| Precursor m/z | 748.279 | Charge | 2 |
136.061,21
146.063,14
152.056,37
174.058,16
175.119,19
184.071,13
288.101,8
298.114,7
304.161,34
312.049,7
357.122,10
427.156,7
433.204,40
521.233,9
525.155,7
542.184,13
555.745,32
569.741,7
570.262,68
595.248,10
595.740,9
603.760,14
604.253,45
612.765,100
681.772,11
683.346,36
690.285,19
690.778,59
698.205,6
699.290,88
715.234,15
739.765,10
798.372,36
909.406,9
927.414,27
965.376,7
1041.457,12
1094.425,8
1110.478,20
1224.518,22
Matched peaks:
| m/z | ion |
|---|---|
| 175.119 | y1+ +R |
| 304.161 | y2+ +E |
| 433.204 | y3+ +E |
| 570.262 | y4+ +H |
| 683.346 | y5+ +I |
| 798.372 | y6+ +D |
| 927.414 | y7+ +E |
| 1041.457 | y8+ +N |
| 521.233 | y8++ |
| 174.058 | b1+ +[+42.0106]-M |
| 288.101 | b2+ +N |
| 909.406 | y7-H2O+ |
| 1110.478 | y9-H3PO4+ |
| 555.745 | y9-H3PO4++ |
| 1224.518 | y10-H3PO4+ |
| 612.765 | y10-H3PO4++ |
| 357.122 | b3-H3PO4+ |
| 715.234 | b6-H3PO4+ |
| 965.376 | b8-H3PO4+ |
| 1094.425 | b9-H3PO4+ |
| 146.063 | a1+ |
| 699.290 | prec-H3PO4++ |
| 739.765 | prec-NH3++ |
Leading candidate: [+42.0106]-MNS[+79.9663]NEDIHEER
ID confidence: 0.99
Modified residues: acetylation on the N-terminus and phosphorylation on S3
Chemical formula: C55H87N18O27PS
Intensity explained: 69%
Neutral mass: 1494.543 Da

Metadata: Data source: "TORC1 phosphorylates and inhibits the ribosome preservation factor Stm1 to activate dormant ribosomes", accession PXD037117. Species in the dataset: Saccharomyces cerevisiae and Homo sapiens. Acquisition instrument: Orbitrap Fusion Lumos.